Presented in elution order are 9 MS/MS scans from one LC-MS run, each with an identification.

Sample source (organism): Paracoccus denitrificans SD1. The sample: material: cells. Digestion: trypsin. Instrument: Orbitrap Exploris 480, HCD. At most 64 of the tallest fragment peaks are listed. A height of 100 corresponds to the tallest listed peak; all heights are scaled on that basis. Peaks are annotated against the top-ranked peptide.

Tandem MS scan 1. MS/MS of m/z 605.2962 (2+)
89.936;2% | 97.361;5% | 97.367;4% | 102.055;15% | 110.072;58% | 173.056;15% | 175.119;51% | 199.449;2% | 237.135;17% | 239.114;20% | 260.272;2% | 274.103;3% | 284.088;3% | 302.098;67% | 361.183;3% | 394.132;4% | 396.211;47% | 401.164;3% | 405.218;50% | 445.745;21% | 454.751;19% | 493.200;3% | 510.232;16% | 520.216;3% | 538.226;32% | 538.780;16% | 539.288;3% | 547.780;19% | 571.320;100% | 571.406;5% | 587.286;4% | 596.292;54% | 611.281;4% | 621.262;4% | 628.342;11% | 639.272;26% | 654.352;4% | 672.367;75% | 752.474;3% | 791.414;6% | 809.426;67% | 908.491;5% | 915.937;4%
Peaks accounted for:
- 175.119: y1
- 361.183: y3
- 571.320: y5
- 672.367: y6
- 809.426: y7
- 405.218: y7++
- 908.491: y8
- 454.751: y8++
- 547.780: y10++
- 173.056: b2
- 302.098: b3
- 401.164: b4
- 538.226: b5
- 639.272: b6
- 654.352: y6-H2O
- 791.414: y7-H2O
- 396.211: y7-H2O++
- 445.745: y8-H2O++
- 538.780: y10-H2O++
- 284.088: b3-H2O
- 520.216: b5-H2O
- 621.262: b6-H2O
- 274.103: a3
- 510.232: a5
- 611.281: a6
- 596.292: prec-H2O++
- 237.135: internal-VH
- 239.114: internal-HT
- 102.055: imm(E)
- 110.072: imm(H)
Leading candidate: DGEVHTPLADR
ID confidence: 99%
Other candidates: none close
Mods: none | Elemental formula: C50H80N16O19 | Mass error: -0.6 ppm | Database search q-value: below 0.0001 | Observed mass: 1208.578 Da

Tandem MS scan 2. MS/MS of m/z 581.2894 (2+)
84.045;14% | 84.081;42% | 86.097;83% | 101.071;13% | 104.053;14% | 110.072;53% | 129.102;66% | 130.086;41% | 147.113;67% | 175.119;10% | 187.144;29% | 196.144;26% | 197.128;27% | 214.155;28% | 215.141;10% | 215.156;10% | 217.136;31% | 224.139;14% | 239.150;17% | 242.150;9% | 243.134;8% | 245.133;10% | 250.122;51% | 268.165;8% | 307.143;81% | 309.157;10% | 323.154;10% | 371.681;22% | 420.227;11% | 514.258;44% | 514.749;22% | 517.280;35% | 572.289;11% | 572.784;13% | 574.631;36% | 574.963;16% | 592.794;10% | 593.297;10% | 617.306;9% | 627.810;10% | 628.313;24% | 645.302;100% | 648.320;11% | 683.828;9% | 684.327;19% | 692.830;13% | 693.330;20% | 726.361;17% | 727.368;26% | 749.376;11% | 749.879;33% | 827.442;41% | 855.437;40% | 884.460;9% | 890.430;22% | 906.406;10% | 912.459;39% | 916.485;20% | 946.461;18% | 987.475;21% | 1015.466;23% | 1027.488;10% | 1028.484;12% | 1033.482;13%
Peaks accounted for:
- 147.113: y1
- 250.122: y2
- 307.143: y3
- 420.227: y4
- 517.280: y5
- 648.320: y6
- 906.406: y8
- 514.258: b4
- 645.302: b5
- 323.154: b5++
- 371.681: b6++
- 855.437: b7
- 912.459: b8
- 1015.466: b9
- 129.102: y1-H2O
- 130.086: y1-NH3
- 239.150: b2-NH3
- 617.306: a5
- 827.442: a7
- 884.460: a8
- 987.475: a9
- 572.289: prec-H2O++
- 268.165: internal-PLG
- 84.045: imm(E-H2O)
- 84.081: imm(K-NH3)
- 86.097: imm(L/I)
- 104.053: imm(M)
Leading candidate: VREEMPLGCK
ID confidence: 90%
Other candidates: none close
Observed mass: 1160.564 Da

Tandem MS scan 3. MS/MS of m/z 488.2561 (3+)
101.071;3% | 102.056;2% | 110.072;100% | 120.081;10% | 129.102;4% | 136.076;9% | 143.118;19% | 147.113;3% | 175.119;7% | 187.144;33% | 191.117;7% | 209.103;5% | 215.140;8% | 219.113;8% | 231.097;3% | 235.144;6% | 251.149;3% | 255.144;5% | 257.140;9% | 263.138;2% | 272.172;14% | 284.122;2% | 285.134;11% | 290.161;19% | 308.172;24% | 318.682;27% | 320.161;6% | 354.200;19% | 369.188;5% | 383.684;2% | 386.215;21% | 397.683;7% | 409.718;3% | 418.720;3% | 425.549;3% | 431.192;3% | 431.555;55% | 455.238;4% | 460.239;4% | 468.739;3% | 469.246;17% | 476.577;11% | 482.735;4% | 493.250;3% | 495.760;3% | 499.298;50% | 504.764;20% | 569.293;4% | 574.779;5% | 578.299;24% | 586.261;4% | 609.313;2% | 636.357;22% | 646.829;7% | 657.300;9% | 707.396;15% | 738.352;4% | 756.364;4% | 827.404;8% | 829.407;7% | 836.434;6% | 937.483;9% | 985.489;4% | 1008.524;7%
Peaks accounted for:
- 175.119: y1
- 272.172: y2
- 386.215: y3
- 499.298: y4
- 636.357: y5
- 318.682: y5++
- 707.396: y6
- 354.200: y6++
- 836.434: y7
- 418.720: y7++
- 937.483: y8
- 469.246: y8++
- 1008.524: y9
- 504.764: y9++
- 578.299: y10++
- 646.829: y11++
- 431.555: y11+++
- 308.172: b3
- 455.238: b4
- 756.364: b7
- 827.404: b8
- 482.735: b9++
- 255.144: y2-NH3
- 369.188: y3-NH3
- 409.718: y7-H2O++
- 460.239: y8-H2O++
- 495.760: y9-H2O++
- 569.293: y10-H2O++
- 290.161: b3-H2O
- 609.313: b6-H2O
- 738.352: b7-H2O
- 143.118: a2
- 191.117: internal-FA-CO
- 209.103: internal-AH
- 219.113: internal-FA
- 231.097: internal-TE
- 251.149: internal-LH
- 257.140: internal-HF-CO
- 285.134: internal-HF
- 320.161: internal-FAT
- 102.056: imm(E)
- 110.072: imm(H)
- 120.081: imm(F)
Leading candidate: GLHFATEAHLNPR
ID confidence: 99%
Other candidates: none close
Mods: none | Elemental formula: C65H99N21O18 | Mass error: -0.8 ppm | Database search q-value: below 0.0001 | Observed mass: 1461.746 Da

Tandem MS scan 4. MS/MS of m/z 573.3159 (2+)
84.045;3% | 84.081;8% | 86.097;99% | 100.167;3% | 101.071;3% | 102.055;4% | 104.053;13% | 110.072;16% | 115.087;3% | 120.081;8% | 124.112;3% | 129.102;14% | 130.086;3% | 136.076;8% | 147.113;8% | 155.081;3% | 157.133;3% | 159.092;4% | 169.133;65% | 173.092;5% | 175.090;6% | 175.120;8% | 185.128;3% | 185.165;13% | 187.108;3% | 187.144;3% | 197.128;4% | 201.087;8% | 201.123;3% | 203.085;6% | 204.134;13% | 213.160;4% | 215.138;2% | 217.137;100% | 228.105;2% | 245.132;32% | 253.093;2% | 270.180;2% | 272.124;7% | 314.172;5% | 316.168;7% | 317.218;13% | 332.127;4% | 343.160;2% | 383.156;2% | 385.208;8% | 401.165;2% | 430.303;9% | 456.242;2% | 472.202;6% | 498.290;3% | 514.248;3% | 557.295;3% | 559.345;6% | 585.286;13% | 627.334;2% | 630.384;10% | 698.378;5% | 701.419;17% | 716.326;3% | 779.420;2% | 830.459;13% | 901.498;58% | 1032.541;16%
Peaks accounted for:
- 147.113: y1
- 204.134: y2
- 317.218: y3
- 430.303: y4
- 559.345: y5
- 630.384: y6
- 701.419: y7
- 830.459: y8
- 901.498: y9
- 1032.541: y10
- 245.132: b2
- 316.168: b3
- 716.326: b7
- 129.102: y1-H2O
- 130.086: y1-NH3
- 187.108: y2-NH3
- 217.137: a2
- 173.092: internal-AE-CO
- 175.090: internal-MA-CO
- 201.087: internal-AE
- 203.085: internal-MA
- 272.124: internal-AEA
- 314.172: internal-AEL
- 332.127: internal-MAE
- 343.160: internal-AEAA
- 385.208: internal-AAEL
- 401.165: internal-EAAE
- 84.045: imm(E-H2O)
- 84.081: imm(K-NH3)
- 86.097: imm(L/I)
- 102.055: imm(E)
- 104.053: imm(M)
Leading candidate: IMAEAAELIGK
ID confidence: 99%
Other candidates: none close
Mods: none | Elemental formula: C50H88N12O16S | Mass error: +0.9 ppm | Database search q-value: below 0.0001 | Observed mass: 1144.617 Da

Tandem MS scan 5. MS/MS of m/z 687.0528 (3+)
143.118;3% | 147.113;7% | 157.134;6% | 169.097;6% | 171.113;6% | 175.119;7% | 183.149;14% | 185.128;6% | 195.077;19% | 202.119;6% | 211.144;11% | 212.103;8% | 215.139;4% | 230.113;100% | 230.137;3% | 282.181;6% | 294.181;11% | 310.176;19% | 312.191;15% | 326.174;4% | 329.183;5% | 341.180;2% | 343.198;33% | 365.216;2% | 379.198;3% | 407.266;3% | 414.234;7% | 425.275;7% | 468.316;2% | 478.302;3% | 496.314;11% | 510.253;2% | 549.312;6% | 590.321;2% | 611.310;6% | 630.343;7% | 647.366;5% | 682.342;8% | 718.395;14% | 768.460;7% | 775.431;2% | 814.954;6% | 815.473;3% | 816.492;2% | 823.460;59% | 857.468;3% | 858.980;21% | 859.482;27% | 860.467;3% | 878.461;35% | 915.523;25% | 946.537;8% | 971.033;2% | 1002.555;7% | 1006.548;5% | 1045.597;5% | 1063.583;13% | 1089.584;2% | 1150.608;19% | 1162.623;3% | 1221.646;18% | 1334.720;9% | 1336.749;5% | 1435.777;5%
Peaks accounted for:
- 147.113: y1
- 310.176: y2
- 510.253: y4
- 611.310: y5
- 682.342: y6
- 878.461: y8
- 1006.548: y9
- 1063.583: y10
- 1150.608: y11
- 1221.646: y12
- 1334.720: y13
- 1435.777: y14
- 718.395: y14++
- 823.460: y16++
- 858.980: y17++
- 915.523: y18++
- 230.113: b2
- 343.198: b3
- 414.234: b4
- 814.954: y16-NH3++
- 971.033: y19-NH3++
- 212.103: b2-H2O
- 326.174: b3-NH3
- 202.119: a2
- 143.118: internal-VA-CO
- 157.134: internal-LA-CO
- 169.097: internal-AP
- 171.113: internal-VA
- 183.149: internal-PL-CO
- 185.128: internal-LA
- 211.144: internal-PL
- 215.139: internal-LT
- 282.181: internal-LAP
- 294.181: internal-PLT-H2O
- 312.191: internal-PLT
- 329.183: internal-LASG
- 425.275: internal-PLTL
- 496.314: internal-PLTLA
- 859.482: y17++ iso1
Leading candidate: TQLAPLTLASGKPVATAEYK
ID confidence: 99%
Other candidates: none close
Mods: none | Elemental formula: C93H155N23O29 | Mass error: +0.2 ppm | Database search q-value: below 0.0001 | Observed mass: 2058.137 Da

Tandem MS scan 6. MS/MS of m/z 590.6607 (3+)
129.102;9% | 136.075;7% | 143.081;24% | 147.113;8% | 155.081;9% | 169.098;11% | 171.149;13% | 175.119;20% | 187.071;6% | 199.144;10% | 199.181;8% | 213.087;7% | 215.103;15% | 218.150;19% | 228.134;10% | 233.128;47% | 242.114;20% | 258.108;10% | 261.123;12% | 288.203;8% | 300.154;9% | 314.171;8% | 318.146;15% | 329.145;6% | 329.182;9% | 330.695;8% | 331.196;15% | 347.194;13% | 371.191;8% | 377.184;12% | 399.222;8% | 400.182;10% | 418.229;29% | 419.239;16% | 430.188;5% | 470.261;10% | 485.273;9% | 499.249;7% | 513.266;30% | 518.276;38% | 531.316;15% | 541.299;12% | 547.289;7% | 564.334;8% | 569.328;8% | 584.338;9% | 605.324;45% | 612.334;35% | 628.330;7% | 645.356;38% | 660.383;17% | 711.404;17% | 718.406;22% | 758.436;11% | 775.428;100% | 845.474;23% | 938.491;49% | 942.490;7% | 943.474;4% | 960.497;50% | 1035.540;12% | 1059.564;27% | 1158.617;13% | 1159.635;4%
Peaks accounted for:
- 147.113: y1
- 218.150: y2
- 347.194: y3
- 418.229: y4
- 531.316: y5
- 645.356: y6
- 758.436: y7
- 845.474: y8
- 960.497: y9
- 1059.564: y10
- 143.081: b2
- 400.182: b5
- 513.266: b6
- 612.334: b7
- 711.404: b8
- 129.102: y1-H2O
- 329.182: y3-H2O
- 628.330: y6-NH3
- 942.490: y9-H2O
- 943.474: y9-NH3
- 485.273: a6
- 584.338: a7
- 258.108: internal-AGE
- 300.154: internal-GEL
- 314.171: internal-VVD
- 329.145: internal-AAGE
- 371.191: internal-AGEL
- 399.222: internal-GELV
Leading candidate: AAAGELVVVDSLNIAEAK
ID confidence: 99%
Other candidates: none close
Mods: none | Elemental formula: C77H132N20O27 | Mass error: +1.8 ppm | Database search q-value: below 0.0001 | Observed mass: 1768.960 Da

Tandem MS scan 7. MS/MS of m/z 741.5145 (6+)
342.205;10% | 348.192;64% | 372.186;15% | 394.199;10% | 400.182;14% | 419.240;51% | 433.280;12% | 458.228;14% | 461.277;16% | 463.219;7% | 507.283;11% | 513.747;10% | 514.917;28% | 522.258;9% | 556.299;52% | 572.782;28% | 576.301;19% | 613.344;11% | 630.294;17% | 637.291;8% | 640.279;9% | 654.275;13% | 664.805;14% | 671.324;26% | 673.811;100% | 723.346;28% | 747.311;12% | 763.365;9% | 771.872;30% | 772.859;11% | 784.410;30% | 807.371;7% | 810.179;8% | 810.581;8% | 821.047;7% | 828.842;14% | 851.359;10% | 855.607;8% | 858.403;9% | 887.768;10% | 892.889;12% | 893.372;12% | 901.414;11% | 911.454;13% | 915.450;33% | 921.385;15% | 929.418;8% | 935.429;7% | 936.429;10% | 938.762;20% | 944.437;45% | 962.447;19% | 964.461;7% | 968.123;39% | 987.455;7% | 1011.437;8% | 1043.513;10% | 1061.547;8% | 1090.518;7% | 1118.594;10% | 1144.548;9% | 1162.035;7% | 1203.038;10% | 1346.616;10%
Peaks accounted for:
- 419.240: y3
- 556.299: y4
- 671.324: y5
- 784.410: y6
- 915.450: y7
- 458.228: y7++
- 1043.513: y8
- 522.258: y8++
- 1144.548: y9
- 572.782: y9++
- 630.294: y10++
- 1346.616: y11
- 673.811: y11++
- 771.872: y13++
- 514.917: y13+++
- 936.429: y16++
- 400.182: b4
- 723.346: b7
- 654.275: b12++
- 747.311: b13++
- 828.842: b14++
- 921.385: b16++
- 1162.035: b21++
- 858.403: b23+++
- 901.414: b24+++
- 944.437: b25+++
- 513.747: y8-NH3++
- 664.805: y11-H2O++
- 763.365: y13-NH3++
- 1011.437: b18-H2O++
- 372.186: a4
Leading candidate: GDNIVSHSDNMHWYQGPTLLGHLEEAPVSDTQMLDHPFR
ID confidence: 99%
Other candidates: none close
Mods: none | Elemental formula: C194H287N55O62S2 | Mass error: -0.1 ppm | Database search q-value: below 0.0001 | Observed mass: 4443.043 Da

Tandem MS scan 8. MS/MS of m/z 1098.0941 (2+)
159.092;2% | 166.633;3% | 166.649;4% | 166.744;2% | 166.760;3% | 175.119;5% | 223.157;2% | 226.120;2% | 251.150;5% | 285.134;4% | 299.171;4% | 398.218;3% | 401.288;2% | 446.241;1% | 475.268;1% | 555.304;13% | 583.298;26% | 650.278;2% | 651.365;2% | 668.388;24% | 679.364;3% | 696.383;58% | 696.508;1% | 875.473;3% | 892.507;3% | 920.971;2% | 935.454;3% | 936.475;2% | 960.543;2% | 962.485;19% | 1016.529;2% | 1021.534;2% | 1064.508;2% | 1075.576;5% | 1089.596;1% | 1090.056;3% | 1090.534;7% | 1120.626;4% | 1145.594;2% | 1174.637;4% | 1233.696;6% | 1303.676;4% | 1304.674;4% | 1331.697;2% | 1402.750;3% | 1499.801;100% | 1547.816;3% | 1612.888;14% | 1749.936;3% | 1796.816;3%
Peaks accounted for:
- 175.119: y1
- 475.268: y4
- 962.485: y8
- 1075.576: y9
- 1174.637: y10
- 1303.676: y11
- 1402.750: y12
- 1499.801: y13
- 1612.888: y14
- 1749.936: y15
- 875.473: y15++
- 299.171: b3
- 446.241: b4
- 583.298: b5
- 696.383: b6
- 892.507: b8
- 1021.534: b9
- 1120.626: b10
- 1233.696: b11
- 679.364: b6-NH3
- 555.304: a5
- 668.388: a6
- 223.157: internal-HL-CO
- 251.150: internal-HL
- 285.134: internal-FH
- 398.218: internal-FHL
- 159.092: imm(W)
- 1304.674: y11 iso1
Leading candidate: LGQFHLPVEVIPFGWQATR
ID confidence: 99%
Other candidates: none close
Mods: none | Elemental formula: C105H155N27O25 | Mass error: +2.2 ppm | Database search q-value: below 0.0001 | Observed mass: 2194.174 Da

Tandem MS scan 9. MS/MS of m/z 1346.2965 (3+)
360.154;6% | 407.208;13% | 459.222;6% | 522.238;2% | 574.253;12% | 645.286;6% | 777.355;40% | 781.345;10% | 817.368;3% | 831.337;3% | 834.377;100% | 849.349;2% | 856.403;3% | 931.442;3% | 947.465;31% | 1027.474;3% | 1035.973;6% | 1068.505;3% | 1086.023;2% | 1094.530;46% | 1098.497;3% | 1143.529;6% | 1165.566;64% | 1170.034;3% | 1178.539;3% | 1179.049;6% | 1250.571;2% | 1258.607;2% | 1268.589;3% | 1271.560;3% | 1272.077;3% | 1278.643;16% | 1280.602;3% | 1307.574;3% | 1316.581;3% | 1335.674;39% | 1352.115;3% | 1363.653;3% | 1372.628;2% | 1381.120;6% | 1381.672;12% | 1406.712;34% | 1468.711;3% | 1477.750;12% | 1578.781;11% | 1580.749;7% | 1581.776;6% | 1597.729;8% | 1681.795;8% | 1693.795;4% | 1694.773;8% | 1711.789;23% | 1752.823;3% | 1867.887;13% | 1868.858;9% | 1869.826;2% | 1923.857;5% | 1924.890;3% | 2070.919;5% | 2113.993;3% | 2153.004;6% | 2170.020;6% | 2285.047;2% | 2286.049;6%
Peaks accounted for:
- 407.208: y3
- 522.238: y4
- 777.355: y7
- 834.377: y8
- 947.465: y9
- 1094.530: y10
- 1165.566: y11
- 1278.643: y12
- 1335.674: y13
- 1406.712: y14
- 1477.750: y15
- 1578.781: y16
- 1681.795: y17
- 1752.823: y18
- 1867.887: y19
- 2113.993: y21
- 781.345: b8
- 1098.497: b11
- 1268.589: b13
- 1381.672: b14
- 1468.711: b15
- 1597.729: b16
- 1711.789: b17
- 856.403: b17++
- 1923.857: b19
- 2070.919: b20
- 1035.973: b20++
- 2170.020: b21
- 2285.047: b22
- 1178.539: b23++
- 1250.571: b13-H2O
- 1363.653: b14-H2O
- 1693.795: b17-H2O
- 1694.773: b17-NH3
- 1027.474: b20-NH3++
- 2153.004: b21-NH3
- 1170.034: b23-NH3++
- 1271.560: b25-H2O++
- 1272.077: b25-NH3++
- 1307.574: b26-NH3++
- 360.154: internal-PDF
- 459.222: internal-PDFV
- 574.253: internal-PDFVD
- 645.286: internal-PDFVDA
- 1179.049: b23++ iso1
- 2286.049: b22 iso1
Leading candidate: ESGADAIHPGYGLLSENPDFVDACTAAGIAFIGPSADTMR
ID confidence: 90%
Other candidates: none close
Observed mass: 4035.868 Da